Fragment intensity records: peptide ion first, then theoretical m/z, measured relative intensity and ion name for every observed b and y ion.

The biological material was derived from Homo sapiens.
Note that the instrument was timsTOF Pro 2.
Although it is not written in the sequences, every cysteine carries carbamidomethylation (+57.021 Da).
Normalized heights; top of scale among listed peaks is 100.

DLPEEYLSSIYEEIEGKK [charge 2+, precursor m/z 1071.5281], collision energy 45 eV
[
> 461.272;87 [y4]
> 584.256;100 [b5]
> 832.441;47 [y7]
> 995.504;34 [y8]
> 1108.589;26 [y9]
> 1195.620;73 [y10]
> 1282.652;87 [y11]
> 1395.737;83 [y12]
> 1558.800;35 [y13]
]

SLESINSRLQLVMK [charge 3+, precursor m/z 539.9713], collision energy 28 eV
[
> 278.153;14 [y2]
> 330.166;6 [b3]
> 417.198;8 [b4]
> 490.306;5 [y4]
> 530.282;11 [b5]
> 544.816;11 [y9²⁺]
> 601.358;17 [y10²⁺]
> 618.364;8 [y5]
> 644.874;24 [y11²⁺]
> 709.395;100 [y12²⁺]
> 731.448;7 [y6]
> 765.937;7 [y13²⁺]
> 887.549;3 [y7]
> 1088.625;7 [y9]
]

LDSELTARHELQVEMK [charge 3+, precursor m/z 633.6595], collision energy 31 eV
[
> 229.118;30 [b2]
> 445.193;16 [b4]
> 507.258;29 [y8²⁺]
> 512.265;21 [b9²⁺]
> 558.277;16 [b5]
> 633.328;43 [b11²⁺]
> 634.323;65 [y5]
> 671.351;32 [y11²⁺]
> 697.357;14 [b12²⁺]
> 727.893;85 [y12²⁺]
> 730.362;13 [b7]
> 747.407;25 [y6]
> 792.414;30 [y13²⁺]
> 811.413;23 [b14²⁺]
> 835.930;100 [y14²⁺]
> 886.463;26 [b8]
> 893.444;25 [y15²⁺]
> 1013.508;9 [y8]
> 1152.564;14 [b10]
]

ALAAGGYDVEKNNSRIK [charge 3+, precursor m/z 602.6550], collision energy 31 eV
[
> 185.128;1 [b2]
> 256.166;6 [b3]
> 260.197;2 [y2]
> 327.203;4 [b4]
> 366.212;2 [y6²⁺]
> 384.224;3 [b5]
> 416.298;2 [y3]
> 430.259;3 [y7²⁺]
> 441.246;1 [b6]
> 494.780;1 [y8²⁺]
> 503.330;2 [y4]
> 544.315;9 [y9²⁺]
> 601.828;5 [y10²⁺]
> 604.309;1 [b7]
> 617.373;3 [y5]
> 652.318;1 [b13²⁺]
> 683.360;8 [y11²⁺]
> 711.870;11 [y12²⁺]
> 719.336;1 [b8]
> 731.416;7 [y6]
> 740.381;69 [y13²⁺]
> 775.900;56 [y14²⁺]
> 811.418;100 [y15²⁺]
> 818.404;1 [b9]
> 830.426;1 [b16²⁺]
> 859.511;7 [y7]
> 867.960;2 [y16²⁺]
> 947.447;1 [b10]
> 988.553;6 [y8]
> 1075.542;1 [b11]
> 1087.622;2 [y9]
> 1202.649;4 [y10]
> 1365.712;1 [y11]
> 1479.755;1 [y13]
]

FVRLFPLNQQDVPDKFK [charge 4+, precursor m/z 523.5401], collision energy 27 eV
[
> 380.729;66 [b6²⁺]
> 403.245;26 [b3]
> 422.276;50 [y3]
> 488.759;37 [y8²⁺]
> 516.329;60 [b4]
> 537.303;26 [y4]
> 558.322;61 [b9²⁺]
> 634.356;77 [y5]
> 663.398;100 [b5]
> 666.351;64 [y11²⁺]
> 714.878;28 [y12²⁺]
> 733.424;25 [y6]
> 848.451;25 [y7]
> 873.535;46 [b7]
> 976.510;25 [y8]
> 987.577;29 [b8]
]